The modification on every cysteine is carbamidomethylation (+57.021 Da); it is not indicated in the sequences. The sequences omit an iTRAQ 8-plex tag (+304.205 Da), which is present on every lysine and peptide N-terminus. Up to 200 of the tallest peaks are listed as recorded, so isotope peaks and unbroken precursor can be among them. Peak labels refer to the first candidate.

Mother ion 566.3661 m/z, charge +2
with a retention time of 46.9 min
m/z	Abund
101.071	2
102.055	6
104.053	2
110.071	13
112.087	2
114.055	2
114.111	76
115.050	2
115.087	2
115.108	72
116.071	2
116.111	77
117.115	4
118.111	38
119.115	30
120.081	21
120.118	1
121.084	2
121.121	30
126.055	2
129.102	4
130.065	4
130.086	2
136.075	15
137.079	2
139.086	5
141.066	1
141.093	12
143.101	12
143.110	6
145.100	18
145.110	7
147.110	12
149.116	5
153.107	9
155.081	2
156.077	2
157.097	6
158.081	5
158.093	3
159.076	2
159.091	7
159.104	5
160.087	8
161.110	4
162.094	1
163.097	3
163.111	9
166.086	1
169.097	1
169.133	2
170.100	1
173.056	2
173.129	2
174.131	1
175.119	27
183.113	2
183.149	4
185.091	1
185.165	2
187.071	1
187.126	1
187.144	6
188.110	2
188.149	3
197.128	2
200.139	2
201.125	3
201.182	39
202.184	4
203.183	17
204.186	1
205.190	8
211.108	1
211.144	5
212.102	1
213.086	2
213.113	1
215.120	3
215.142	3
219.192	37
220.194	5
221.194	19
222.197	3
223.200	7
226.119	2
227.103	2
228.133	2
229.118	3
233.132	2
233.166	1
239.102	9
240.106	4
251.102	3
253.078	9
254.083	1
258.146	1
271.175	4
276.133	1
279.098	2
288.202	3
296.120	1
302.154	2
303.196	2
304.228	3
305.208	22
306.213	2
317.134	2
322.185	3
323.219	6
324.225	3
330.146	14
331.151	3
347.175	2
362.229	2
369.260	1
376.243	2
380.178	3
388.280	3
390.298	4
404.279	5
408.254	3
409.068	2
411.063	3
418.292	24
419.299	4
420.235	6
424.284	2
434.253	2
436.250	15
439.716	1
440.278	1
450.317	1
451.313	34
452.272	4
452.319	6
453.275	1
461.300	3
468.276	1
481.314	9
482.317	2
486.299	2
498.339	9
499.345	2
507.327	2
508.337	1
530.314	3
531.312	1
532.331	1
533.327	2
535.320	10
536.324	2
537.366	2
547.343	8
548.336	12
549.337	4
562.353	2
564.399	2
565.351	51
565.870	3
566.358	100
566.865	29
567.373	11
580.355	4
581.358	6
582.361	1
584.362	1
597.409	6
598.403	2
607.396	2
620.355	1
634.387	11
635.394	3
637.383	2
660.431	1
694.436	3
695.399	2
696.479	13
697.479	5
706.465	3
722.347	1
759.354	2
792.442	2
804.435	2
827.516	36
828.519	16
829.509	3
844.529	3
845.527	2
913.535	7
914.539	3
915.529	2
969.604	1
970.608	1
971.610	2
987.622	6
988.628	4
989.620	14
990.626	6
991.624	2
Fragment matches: 116.11 tag reporter; 114.11 tag reporter; 115.11 tag reporter; 118.11 tag reporter; 119.12 tag reporter; 121.12 tag reporter; 175.12 y1; 436.25 b1; 696.48 y6; 634.39 b3; 535.32 b2; 498.34 y4; 481.31 y4-NH3; 597.41 y5; 697.48 y6 M+1; 117.12 tag reporter; 271.18 y2-NH3; 408.25 a1; 844.53 b5; 288.20 y2; 635.39 b3 M+1; 158.09 y1-NH3; 499.35 y4 M+1; 104.05 Imm-M; 536.32 b2 M+1; 482.32 y4-NH3 M+1; 845.53 b5 M+1; 507.33 a2; 112.09 Imm-R-NH3; 120.12 tag reporter
Candidate: MVVPLLR
Conf.: probable, 95%
Lower-ranked matches: none found
Modifications: only the fixed ones
Calculated monoisotopic mass: 1130.7152 Da
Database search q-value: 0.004
From protein: Twinfilin (C7M84_013451, A0A3R7M6G1)
Protein positions: 27-33
Measured neutral mass: 1130.718 Da
Order taken from the database: P4-L5

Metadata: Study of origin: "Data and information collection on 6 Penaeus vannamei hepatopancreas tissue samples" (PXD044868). The sample comes from Penaeus vannamei. Sample conditions: material: hepatopancreas; treatment: white spot syndrome virus infection; time: 12 h post infection. Proteolysis: trypsin. The mass spectrometer was Q Exactive HF.